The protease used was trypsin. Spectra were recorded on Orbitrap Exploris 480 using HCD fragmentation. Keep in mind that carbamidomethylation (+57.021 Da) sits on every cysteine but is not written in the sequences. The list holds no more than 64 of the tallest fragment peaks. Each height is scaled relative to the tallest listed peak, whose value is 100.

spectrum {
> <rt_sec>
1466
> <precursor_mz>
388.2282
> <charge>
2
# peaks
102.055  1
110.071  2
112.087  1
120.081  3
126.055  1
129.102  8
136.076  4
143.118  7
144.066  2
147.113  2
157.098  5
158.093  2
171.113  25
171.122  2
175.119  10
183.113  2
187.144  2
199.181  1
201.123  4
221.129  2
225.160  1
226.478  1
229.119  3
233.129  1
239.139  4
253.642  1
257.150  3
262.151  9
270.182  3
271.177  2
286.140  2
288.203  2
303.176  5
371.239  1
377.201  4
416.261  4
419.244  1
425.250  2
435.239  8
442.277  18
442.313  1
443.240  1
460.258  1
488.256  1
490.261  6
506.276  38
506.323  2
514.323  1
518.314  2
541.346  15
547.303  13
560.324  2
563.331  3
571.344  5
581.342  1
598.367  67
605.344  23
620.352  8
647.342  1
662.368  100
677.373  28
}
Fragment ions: {"y1": 175.119, "y2": 288.203, "y3": 435.239, "y4": 506.276, "y4^2": 253.642, "y5": 605.344, "y5^2": 303.176, "y6": 662.368, "b2": 171.113, "b3": 270.182, "b5": 488.256, "y1-17": 158.093, "y2-17": 271.177, "y3-64": 371.239, "y4-64": 442.277, "y5-64": 541.346, "y6-64": 598.367, "a2": 143.118, "a5": 460.258, "internal GV-28": 129.102, "internal GV": 157.098, "immonium R-17": 112.087}
What it could be: {"IGVAM(+15.99)LR": "firm, 99%"}
Elemental formula: C33H62N10O9S | Precursor error: -0.4 ppm | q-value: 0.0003 | Order not fixed by the main ion series: none